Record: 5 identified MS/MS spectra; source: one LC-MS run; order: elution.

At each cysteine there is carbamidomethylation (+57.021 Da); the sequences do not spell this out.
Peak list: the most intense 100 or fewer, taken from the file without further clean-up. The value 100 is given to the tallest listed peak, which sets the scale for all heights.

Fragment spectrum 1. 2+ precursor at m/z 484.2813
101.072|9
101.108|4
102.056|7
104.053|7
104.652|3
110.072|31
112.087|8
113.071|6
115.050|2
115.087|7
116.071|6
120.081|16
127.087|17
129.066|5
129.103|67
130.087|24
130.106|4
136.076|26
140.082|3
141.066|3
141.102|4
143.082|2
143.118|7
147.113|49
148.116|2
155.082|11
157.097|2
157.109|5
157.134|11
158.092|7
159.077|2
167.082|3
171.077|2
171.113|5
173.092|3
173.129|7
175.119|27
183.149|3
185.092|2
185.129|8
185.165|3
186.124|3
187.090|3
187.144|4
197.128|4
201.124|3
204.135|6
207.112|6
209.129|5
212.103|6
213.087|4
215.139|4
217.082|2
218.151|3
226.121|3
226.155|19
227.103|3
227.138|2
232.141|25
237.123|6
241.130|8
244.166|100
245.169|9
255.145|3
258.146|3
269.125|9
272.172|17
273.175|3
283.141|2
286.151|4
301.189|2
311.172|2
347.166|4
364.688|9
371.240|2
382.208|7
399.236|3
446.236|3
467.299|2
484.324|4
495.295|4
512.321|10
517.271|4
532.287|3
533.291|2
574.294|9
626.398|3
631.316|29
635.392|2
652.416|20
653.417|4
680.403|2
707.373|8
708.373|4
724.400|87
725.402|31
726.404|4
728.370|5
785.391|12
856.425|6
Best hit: REILPDPK (0.99)
Explained intensity: 48%
Assignments:
147.113 → y(1)
244.166 → y(2)
286.151 → b(2)
399.236 → b(3)
512.321 → b(4)
724.400 → b(6)
129.103 → y(1)-H2O
130.087 → y(1)-NH3
226.155 → y(2)-H2O
227.138 → y(2)-NH3
269.125 → b(2)-NH3
382.208 → b(3)-NH3
495.295 → b(4)-NH3
707.373 → b(6)-NH3
371.240 → a(3)
484.324 → a(4)
101.108 → immonium K
102.056 → immonium E
112.087 → immonium R-NH3
130.106 → y(1)-H2O+i
148.116 → y(1)+i
245.169 → y(2)+i
708.373 → b(6)-NH3+i
725.402 → b(6)+i
726.404 → b(6)+2i
Probable second peptide in the scan: LAGPGGAVDGR, charge 2, m/z 485.26; its peaks: y(1) 175.119, b(2) 185.129, y(2) 232.141, y(3) 347.166, y(4) 446.236, y(5) 517.271, y(6) 574.294, y(7) 631.316, y(8) 728.370, y(9) 785.391, y(10) 856.425

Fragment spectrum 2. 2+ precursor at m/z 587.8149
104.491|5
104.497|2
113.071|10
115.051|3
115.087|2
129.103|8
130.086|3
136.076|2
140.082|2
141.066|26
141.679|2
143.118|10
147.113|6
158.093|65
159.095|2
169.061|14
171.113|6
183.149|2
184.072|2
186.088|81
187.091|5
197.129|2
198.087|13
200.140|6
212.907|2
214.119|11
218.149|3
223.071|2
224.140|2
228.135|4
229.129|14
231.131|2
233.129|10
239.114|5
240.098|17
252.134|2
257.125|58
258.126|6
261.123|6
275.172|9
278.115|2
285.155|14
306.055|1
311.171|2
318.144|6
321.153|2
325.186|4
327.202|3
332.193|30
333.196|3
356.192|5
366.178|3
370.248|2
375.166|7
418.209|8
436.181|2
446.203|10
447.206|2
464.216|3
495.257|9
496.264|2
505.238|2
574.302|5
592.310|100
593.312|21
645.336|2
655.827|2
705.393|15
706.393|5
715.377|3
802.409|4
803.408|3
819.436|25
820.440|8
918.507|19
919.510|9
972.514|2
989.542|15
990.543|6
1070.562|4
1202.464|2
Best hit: NAAVNLPYGGAK (0.99)
Explained intensity: 85%
Assignments:
147.113 → y(1)
218.149 → y(2)
275.172 → y(3)
332.193 → y(4)
495.257 → y(5)
592.310 → y(6)
705.393 → y(7)
819.436 → y(8)
918.507 → y(9)
989.542 → y(10)
186.088 → b(2)
257.125 → b(3)
356.192 → b(4)
129.103 → y(1)-H2O
130.086 → y(1)-NH3
200.140 → y(2)-H2O
802.409 → y(8)-NH3
972.514 → y(10)-NH3
169.061 → b(2)-NH3
239.114 → b(3)-H2O
240.098 → b(3)-NH3
158.093 → a(2)
229.129 → a(3)
115.051 → GG internal
143.118 → AV-CO internal
171.113 → AV internal
214.119 → VN internal
228.135 → NL internal
233.129 → PY-CO internal
261.123 → PY internal
278.115 → YGG internal
285.155 → AVN internal
318.144 → PYG internal
325.186 → NLP internal
327.202 → VNL internal
375.166 → PYGG internal
446.203 → PYGGA internal
136.076 → immonium Y
159.095 → a(2)+i
187.091 → b(2)+i
258.126 → b(3)+i
333.196 → y(4)+i
447.206 → PYGGA internal+i
496.264 → y(5)+i
593.312 → y(6)+i
706.393 → y(7)+i
803.408 → y(8)-NH3+i
820.440 → y(8)+i
919.510 → y(9)+i
990.543 → y(10)+i

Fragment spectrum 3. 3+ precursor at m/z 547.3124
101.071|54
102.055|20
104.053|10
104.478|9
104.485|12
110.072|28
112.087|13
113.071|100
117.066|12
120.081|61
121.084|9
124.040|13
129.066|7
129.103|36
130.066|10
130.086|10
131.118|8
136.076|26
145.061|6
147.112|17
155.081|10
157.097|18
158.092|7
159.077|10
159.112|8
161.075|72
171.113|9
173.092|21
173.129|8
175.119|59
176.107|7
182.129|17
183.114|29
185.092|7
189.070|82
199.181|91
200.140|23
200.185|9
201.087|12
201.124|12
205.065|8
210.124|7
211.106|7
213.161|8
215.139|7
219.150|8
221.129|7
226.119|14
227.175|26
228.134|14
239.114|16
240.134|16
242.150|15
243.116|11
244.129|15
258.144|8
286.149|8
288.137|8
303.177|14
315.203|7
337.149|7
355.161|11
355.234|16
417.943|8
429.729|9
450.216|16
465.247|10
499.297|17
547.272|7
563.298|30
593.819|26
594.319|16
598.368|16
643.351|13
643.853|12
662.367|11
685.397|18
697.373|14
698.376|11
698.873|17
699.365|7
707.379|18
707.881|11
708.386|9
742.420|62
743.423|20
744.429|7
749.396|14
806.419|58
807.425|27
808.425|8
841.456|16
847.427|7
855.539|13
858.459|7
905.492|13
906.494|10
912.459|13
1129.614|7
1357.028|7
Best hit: IIQVGSLAGSPTANRR (0.99)
Explained intensity: 26%
Assignments:
175.119 → y(1)
858.459 → y(8)
429.729 → y(8)²⁺
465.247 → y(9)²⁺
1129.614 → y(11)
593.819 → y(12)²⁺
643.351 → y(13)²⁺
707.379 → y(14)²⁺
227.175 → b(2)
355.234 → b(3)
158.092 → y(1)-NH3
697.373 → y(6)-NH3
912.459 → y(9)-NH3
698.873 → y(14)-NH3²⁺
199.181 → a(2)
101.071 → immonium Q
112.087 → immonium R-NH3
200.185 → a(2)+i
594.319 → y(12)²⁺+i
643.853 → y(13)²⁺+i
698.376 → y(6)-NH3+i
707.881 → y(14)²⁺+i
708.386 → y(14)²⁺+2i
Probable second peptide in the scan: GMVGSVLM(ox)QR, charge 2, m/z 547.28; its peaks: b(2) 189.070, b(3) 288.137, y(2) 303.177, y(3) 450.216, y(4) 563.298, y(5) 662.367, y(6) 749.396, y(7) 806.419, y(8) 905.492

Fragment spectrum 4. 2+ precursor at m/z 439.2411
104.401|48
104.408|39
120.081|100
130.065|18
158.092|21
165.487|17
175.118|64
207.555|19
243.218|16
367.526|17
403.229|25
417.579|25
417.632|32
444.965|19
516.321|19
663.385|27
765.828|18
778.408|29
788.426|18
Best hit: VDFILDR (0.99)
Explained intensity: 47%
Assignments:
175.118 → y(1)
403.229 → y(3)
663.385 → y(5)
778.408 → y(6)
158.092 → y(1)-NH3
120.081 → immonium F

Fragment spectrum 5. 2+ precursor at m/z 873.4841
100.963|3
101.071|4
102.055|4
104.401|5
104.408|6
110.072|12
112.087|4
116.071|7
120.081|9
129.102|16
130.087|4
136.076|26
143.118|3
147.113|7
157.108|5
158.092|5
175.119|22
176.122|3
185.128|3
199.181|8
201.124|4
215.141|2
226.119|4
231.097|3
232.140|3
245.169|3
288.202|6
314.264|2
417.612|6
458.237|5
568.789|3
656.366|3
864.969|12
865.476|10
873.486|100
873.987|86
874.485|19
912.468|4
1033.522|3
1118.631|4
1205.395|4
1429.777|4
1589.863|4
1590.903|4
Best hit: RATEVAILNANYIAAR (0.90)
Explained intensity: 69%
Assignments:
175.119 → y(1)
1118.631 → y(10)
1589.863 → y(15)
458.237 → b(4)
1429.777 → b(13)
157.108 → y(1)-H2O
158.092 → y(1)-NH3
864.969 → precursor-NH3²⁺
873.486 → precursor²⁺
102.055 → immonium E
112.087 → immonium R-NH3
136.076 → immonium Y
176.122 → y(1)+i
865.476 → precursor-NH3²⁺+i
873.987 → precursor²⁺+i
874.485 → precursor²⁺+2i

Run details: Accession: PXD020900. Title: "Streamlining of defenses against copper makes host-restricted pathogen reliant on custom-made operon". The origin of the sample is Bordetella bronchiseptica. Conditions of this sample: material: cells; medium: Stainer-Scholte medium. Proteolytic enzyme: trypsin. The experiment used Q Exactive as its mass spectrometer.